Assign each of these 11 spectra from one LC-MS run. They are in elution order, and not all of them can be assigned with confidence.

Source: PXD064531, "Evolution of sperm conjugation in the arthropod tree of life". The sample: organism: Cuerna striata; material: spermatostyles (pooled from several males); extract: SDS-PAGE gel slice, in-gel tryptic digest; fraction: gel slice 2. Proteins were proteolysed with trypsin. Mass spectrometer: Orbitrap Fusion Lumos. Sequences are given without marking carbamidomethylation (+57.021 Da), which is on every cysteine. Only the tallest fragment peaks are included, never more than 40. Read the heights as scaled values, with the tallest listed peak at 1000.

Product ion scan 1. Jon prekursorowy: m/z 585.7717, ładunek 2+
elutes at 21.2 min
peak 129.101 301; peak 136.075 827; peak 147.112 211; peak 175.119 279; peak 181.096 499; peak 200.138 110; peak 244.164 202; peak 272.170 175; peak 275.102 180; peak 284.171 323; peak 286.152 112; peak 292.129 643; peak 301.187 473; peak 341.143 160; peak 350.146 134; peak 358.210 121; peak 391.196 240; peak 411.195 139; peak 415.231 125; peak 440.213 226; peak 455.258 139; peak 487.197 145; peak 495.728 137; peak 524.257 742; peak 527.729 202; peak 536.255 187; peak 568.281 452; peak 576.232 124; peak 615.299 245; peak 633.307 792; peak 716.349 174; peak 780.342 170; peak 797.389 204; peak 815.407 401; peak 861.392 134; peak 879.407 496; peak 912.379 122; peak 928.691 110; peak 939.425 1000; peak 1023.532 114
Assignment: YQVM[Oxidation]PHDHK
Conf.: 99%
Elemental formula: C51H75N15O15S | Error: +0.1 ppm | Observed mass: 1169.529 Da | Order taken from the database: Y1-Q2, H6-D7
Marked peaks: 147.11 -> y1, 284.17 -> y2, 536.26 -> y4, 633.31 -> y5, 780.34 -> y6, 879.41 -> y7, 440.21 -> y7^2, 292.13 -> b2, 391.20 -> b3, 129.10 -> y1-H2O, 615.30 -> y5-H2O, 716.35 -> y6-CH4SO, 815.41 -> y7-CH4SO, 861.39 -> y7-H2O, 495.73 -> y8-NH3^2, 275.10 -> b2-NH3, 350.15 -> int. PHD, 136.08 -> Imm-Y

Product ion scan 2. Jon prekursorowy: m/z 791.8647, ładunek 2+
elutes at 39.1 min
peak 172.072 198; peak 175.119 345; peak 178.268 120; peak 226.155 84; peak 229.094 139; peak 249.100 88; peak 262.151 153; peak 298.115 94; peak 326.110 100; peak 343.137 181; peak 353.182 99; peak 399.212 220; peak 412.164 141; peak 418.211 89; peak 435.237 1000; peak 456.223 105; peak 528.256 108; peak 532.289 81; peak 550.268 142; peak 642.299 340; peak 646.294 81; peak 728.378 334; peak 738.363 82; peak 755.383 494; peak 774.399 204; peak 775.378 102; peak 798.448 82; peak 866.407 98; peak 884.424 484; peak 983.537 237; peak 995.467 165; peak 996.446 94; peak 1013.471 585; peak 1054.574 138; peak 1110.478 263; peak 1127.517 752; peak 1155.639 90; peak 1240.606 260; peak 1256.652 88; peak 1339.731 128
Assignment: NGGNLNEELNEHSR
Conf.: 99%
Elemental formula: C62H99N23O26 | Error: +1.1 ppm | Observed mass: 1581.715 Da | Order taken from the database: N1-G2
Marked peaks: 175.12 -> y1, 262.15 -> y2, 399.21 -> y3, 528.26 -> y4, 642.30 -> y5, 755.38 -> y6, 884.42 -> y7, 1013.47 -> y8, 1127.52 -> y9, 1240.61 -> y10, 172.07 -> b2, 229.09 -> b3, 343.14 -> b4, 456.22 -> b5, 738.36 -> y6-NH3, 866.41 -> y7-H2O, 995.47 -> y8-H2O, 996.45 -> y8-NH3, 1110.48 -> y9-NH3, 326.11 -> b4-NH3

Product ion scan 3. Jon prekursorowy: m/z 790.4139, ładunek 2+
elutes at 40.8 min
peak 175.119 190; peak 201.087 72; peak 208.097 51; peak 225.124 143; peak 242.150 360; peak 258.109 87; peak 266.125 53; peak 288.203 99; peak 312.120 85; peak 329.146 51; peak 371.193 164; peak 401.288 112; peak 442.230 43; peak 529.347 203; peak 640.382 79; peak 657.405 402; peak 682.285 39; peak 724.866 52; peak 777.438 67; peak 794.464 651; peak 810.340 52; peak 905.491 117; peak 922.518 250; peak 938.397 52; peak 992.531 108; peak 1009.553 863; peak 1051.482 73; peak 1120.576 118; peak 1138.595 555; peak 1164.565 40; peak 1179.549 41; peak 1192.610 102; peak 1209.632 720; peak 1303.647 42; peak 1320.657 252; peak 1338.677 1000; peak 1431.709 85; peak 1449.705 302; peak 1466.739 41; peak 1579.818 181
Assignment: LQEAESQHQQLLR
Conf.: 99%
Elemental formula: C66H110N22O23 | Error: +1.2 ppm | Observed mass: 1578.813 Da | Order taken from the database: none
Marked peaks: 175.12 -> y1, 288.20 -> y2, 401.29 -> y3, 529.35 -> y4, 657.41 -> y5, 794.46 -> y6, 922.52 -> y7, 1009.55 -> y8, 1138.60 -> y9, 1209.63 -> y10, 1338.68 -> y11, 1466.74 -> y12, 242.15 -> b2, 371.19 -> b3, 442.23 -> b4, 1051.48 -> b9, 1179.55 -> b10, 640.38 -> y5-NH3, 777.44 -> y6-NH3, 905.49 -> y7-NH3, 992.53 -> y8-NH3, 1192.61 -> y10-NH3, 1320.66 -> y11-H2O, 1449.71 -> y12-NH3, 724.87 -> y12-H2O^2, 225.12 -> b2-NH3, 1579.82 -> prec, 201.09 -> int. EA, 258.11 -> int. QE, 266.13 -> int. QH, 329.15 -> int. QEA

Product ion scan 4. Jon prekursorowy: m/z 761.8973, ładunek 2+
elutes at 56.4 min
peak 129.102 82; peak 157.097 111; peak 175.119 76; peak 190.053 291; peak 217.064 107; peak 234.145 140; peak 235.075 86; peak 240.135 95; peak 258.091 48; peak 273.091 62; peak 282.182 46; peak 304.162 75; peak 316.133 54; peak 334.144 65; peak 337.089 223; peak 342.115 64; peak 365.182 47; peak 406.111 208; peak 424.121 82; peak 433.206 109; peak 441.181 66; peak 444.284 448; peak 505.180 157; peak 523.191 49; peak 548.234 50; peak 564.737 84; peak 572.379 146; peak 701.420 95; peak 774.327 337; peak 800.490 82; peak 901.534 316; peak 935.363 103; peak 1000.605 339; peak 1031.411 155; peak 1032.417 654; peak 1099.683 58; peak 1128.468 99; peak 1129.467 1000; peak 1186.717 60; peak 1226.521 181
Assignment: [Acetyl]-M[Oxidation]M[Oxidation]SVVTVEKPISK
Conf.: 99%
Elemental formula: C65H115N15O22S2 | Error: +1.2 ppm | Observed mass: 1521.780 Da | Order taken from the database: P10-I11, S12-K13
Marked peaks: 234.15 -> y2, 444.28 -> y4, 572.38 -> y5, 701.42 -> y6, 800.49 -> y7, 901.53 -> y8, 1000.61 -> y9, 1099.68 -> y10, 1186.72 -> y11, 190.05 -> b1, 337.09 -> b2, 424.12 -> b3, 523.19 -> b4, 129.10 -> y1-H2O, 273.09 -> b2-CH4SO, 406.11 -> b3-H2O, 505.18 -> b4-H2O, 217.06 -> int. M[Oxidation]S-H2O, 235.08 -> int. M[Oxidation]S, 316.13 -> int. M[Oxidation]SV-H2O, 334.14 -> int. M[Oxidation]SV

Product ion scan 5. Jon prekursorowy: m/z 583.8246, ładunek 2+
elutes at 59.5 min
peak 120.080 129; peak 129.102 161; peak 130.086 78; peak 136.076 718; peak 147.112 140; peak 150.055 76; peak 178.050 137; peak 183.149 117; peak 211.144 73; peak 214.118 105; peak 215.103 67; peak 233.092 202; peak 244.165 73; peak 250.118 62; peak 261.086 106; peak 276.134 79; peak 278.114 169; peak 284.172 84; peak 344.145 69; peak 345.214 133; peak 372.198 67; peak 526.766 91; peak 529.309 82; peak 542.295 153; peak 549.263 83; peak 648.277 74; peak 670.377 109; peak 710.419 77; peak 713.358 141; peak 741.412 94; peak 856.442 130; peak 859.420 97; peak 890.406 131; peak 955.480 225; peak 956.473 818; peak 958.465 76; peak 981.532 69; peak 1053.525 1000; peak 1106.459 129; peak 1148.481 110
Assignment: VDELIEAIHK
Conf.: 90%
Elemental formula: C52H87N13O17 | Error: +0.3 ppm | Observed mass: 1165.635 Da | Order taken from the database: V1-D2, I5-I8
Marked peaks: 147.11 -> y1, 284.17 -> y2, 710.42 -> y6, 215.10 -> b2, 344.15 -> b3, 129.10 -> y1-H2O, 130.09 -> y1-NH3

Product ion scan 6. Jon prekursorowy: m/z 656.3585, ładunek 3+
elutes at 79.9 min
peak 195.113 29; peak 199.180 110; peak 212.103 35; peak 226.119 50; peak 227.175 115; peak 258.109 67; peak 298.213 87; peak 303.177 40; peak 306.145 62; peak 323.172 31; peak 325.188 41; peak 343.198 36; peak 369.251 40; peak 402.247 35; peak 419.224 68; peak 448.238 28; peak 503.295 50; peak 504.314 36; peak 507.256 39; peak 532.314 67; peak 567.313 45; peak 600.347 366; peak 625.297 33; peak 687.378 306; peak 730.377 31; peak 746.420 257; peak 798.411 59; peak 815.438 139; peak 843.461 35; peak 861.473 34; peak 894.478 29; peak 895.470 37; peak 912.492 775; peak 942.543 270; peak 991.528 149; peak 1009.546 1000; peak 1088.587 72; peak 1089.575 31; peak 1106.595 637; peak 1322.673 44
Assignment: LLAAYLSEPPPQSPTVAGR
Conf.: 99%
Elemental formula: C89H143N23O27 | Error: +0.7 ppm | Observed mass: 1966.054 Da | Order taken from the database: S7-E8, A17-R19
Marked peaks: 303.18 -> y3, 402.25 -> y4, 503.30 -> y5, 600.35 -> y6, 687.38 -> y7, 815.44 -> y8, 912.49 -> y9, 1009.55 -> y10, 1106.60 -> y11, 1322.67 -> y13, 227.18 -> b2, 298.21 -> b3, 369.25 -> b4, 532.31 -> b5, 861.47 -> b8, 798.41 -> y8-NH3, 894.48 -> y9-H2O, 895.47 -> y9-NH3, 448.24 -> y9-NH3^2, 991.53 -> y10-H2O, 1088.59 -> y11-H2O, 1089.58 -> y11-NH3, 843.46 -> b8-H2O, 199.18 -> a2, 195.11 -> int. PP, 226.12 -> int. PQ, 306.15 -> int. AAY, 323.17 -> int. PPQ, 507.26 -> int. PPPQS
Looks chimeric with: EAGIPVPQFGVAK, 2+, precursor 656.87. Ions: 258.11 -> b3, 567.31 -> b6, 746.42 -> y7, 942.54 -> y9

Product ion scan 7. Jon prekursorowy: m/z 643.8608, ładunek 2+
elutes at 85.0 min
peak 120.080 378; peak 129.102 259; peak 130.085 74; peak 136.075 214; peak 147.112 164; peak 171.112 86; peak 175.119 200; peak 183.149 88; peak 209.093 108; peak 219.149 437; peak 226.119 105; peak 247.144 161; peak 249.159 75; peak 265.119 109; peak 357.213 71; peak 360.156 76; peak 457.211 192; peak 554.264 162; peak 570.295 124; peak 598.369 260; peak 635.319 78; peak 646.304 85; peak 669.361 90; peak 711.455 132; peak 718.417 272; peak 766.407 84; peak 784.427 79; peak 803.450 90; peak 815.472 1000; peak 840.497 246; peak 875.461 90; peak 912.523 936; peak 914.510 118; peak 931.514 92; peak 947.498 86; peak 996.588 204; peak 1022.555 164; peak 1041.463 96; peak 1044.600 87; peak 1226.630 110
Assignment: FVQPPPFDIVK
Conf.: 99%
Elemental formula: C64H95N13O15 | Error: -0.0 ppm | Observed mass: 1285.707 Da | Order taken from the database: F1-V2, P6-V10
Marked peaks: 147.11 -> y1, 718.42 -> y6, 815.47 -> y7, 912.52 -> y8, 247.14 -> b2, 129.10 -> y1-H2O, 130.09 -> y1-NH3, 1022.56 -> y9-H2O, 219.15 -> a2, 226.12 -> int. QP, 360.16 -> int. PFD, 457.21 -> int. PPFD, 554.26 -> int. PPPFD, 570.30 -> int. PPFDI, 669.36 -> int. PPFDIV, 120.08 -> Imm-F
Looks chimeric with: EYGVELPVNLR, 2+, precursor 644.85. Ions: 175.12 -> y1, 598.37 -> y5, 711.46 -> y6, 840.50 -> y7, 996.59 -> y9

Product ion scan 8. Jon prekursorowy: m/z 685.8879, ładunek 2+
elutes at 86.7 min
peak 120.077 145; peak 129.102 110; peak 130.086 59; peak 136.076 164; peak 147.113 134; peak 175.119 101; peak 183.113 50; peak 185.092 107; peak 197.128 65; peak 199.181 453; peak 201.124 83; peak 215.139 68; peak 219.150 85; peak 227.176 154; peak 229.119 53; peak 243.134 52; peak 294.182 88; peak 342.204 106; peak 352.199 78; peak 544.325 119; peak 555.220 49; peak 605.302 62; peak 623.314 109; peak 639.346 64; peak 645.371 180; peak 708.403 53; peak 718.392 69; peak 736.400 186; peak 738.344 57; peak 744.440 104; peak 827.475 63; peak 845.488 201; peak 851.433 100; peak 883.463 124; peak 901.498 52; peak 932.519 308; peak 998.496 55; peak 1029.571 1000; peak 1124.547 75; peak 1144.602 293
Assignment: LLDPSTVTHLFK
Conf.: 99%
Elemental formula: C64H103N15O18 | Error: +0.5 ppm | Observed mass: 1369.761 Da | Order taken from the database: H9-L10
Marked peaks: 147.11 -> y1, 294.18 -> y2, 544.33 -> y4, 645.37 -> y5, 744.44 -> y6, 845.49 -> y7, 932.52 -> y8, 1029.57 -> y9, 1144.60 -> y10, 227.18 -> b2, 342.20 -> b3, 129.10 -> y1-H2O, 130.09 -> y1-NH3, 827.48 -> y7-H2O, 199.18 -> a2, 183.11 -> int. TV-H2O, 185.09 -> int. PS, 201.12 -> int. TV, 229.12 -> int. LD, 352.20 -> int. THL, 623.31 -> int. PSTVTH

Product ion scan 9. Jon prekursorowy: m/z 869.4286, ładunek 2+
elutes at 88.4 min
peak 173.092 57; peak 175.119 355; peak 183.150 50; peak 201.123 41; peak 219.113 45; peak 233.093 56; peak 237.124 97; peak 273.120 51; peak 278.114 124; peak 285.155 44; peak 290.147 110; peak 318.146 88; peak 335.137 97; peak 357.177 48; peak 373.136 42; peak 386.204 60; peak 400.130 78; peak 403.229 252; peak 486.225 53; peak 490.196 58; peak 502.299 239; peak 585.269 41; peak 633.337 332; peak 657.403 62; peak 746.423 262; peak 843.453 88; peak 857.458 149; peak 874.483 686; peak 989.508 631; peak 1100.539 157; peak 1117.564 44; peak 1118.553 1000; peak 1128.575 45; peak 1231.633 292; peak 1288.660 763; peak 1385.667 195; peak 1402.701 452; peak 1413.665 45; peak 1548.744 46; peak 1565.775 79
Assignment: ATYNGLEDQLMVIDR
Conf.: 99%
Elemental formula: C74H120N20O26S | Error: +1.3 ppm | Observed mass: 1736.843 Da | Order taken from the database: A1-T2
Marked peaks: 175.12 -> y1, 290.15 -> y2, 403.23 -> y3, 502.30 -> y4, 633.34 -> y5, 746.42 -> y6, 874.48 -> y7, 989.51 -> y8, 1118.55 -> y9, 1231.63 -> y10, 1288.66 -> y11, 1402.70 -> y12, 1565.78 -> y13, 173.09 -> b2, 273.12 -> y2-NH3, 386.20 -> y3-NH3, 857.46 -> y7-NH3, 1100.54 -> y9-H2O, 1385.67 -> y12-NH3, 1548.74 -> y13-NH3, 318.15 -> b3-H2O, 490.20 -> b5-NH3, 278.11 -> int. YN, 285.16 -> int. NGL, 335.14 -> int. YNG, 357.18 -> int. DQL, 373.14 -> int. EDQ

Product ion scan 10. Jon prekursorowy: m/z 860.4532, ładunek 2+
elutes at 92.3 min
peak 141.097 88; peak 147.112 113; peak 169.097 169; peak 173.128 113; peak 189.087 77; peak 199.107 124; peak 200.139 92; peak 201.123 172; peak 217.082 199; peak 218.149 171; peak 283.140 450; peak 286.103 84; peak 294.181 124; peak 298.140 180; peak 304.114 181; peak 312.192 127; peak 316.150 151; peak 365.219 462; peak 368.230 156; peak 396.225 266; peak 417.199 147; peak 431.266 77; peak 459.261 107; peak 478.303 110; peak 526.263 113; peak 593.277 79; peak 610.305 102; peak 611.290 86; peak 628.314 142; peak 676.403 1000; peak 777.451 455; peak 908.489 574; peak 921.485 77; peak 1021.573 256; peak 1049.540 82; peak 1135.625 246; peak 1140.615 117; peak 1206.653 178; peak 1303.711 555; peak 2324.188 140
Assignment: LSDTPANLMTPTIFAK
Conf.: 99%
Elemental formula: C77H126N18O24S | Error: +0.3 ppm | Observed mass: 1718.892 Da | Order taken from the database: L1-S2, P11-T12
Marked peaks: 147.11 -> y1, 218.15 -> y2, 365.22 -> y3, 478.30 -> y4, 676.40 -> y6, 777.45 -> y7, 908.49 -> y8, 1021.57 -> y9, 1135.63 -> y10, 1206.65 -> y11, 1303.71 -> y12, 201.12 -> b2, 316.15 -> b3, 417.20 -> b4, 200.14 -> y2-H2O, 298.14 -> b3-H2O, 173.13 -> a2, 169.10 -> int. PA, 189.09 -> int. DT-CO, 199.11 -> int. TP, 217.08 -> int. DT, 283.14 -> int. PAN, 286.10 -> int. SDT-H2O, 294.18 -> int. PTI-H2O, 304.11 -> int. SDT, 312.19 -> int. PTI, 396.23 -> int. PANL, 459.26 -> int. PTIF, 628.31 -> int. PANLMT

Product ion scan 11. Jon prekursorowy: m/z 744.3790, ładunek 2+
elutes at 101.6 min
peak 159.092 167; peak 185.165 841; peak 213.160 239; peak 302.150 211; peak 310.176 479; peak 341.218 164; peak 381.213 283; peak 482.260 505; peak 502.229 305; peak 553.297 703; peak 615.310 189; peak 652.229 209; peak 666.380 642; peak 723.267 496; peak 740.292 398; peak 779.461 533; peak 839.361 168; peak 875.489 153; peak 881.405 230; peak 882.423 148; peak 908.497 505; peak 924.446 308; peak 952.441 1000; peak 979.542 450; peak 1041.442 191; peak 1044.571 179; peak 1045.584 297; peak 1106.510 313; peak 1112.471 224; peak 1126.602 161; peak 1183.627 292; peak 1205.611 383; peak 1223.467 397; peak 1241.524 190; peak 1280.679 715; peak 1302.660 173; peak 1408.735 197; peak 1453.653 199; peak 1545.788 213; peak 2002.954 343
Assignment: WPCSMLQSILPR
Conf.: 60%
Other contenders: something unlisted, probability 40%
Observed mass: 1486.743 Da
Marked peaks: 1044.57 -> y9, 159.09 -> Imm-W
Looks chimeric with: LVQWCHGAPGFAELLATAYK, 3+, precursor 744.71. Ions: 213.16 -> b2, 310.18 -> y2, 341.22 -> b3, 381.21 -> y3, 482.26 -> y4, 553.30 -> y5, 666.38 -> y6, 779.46 -> y7, 881.41 -> b7, 952.44 -> b8, 979.54 -> y9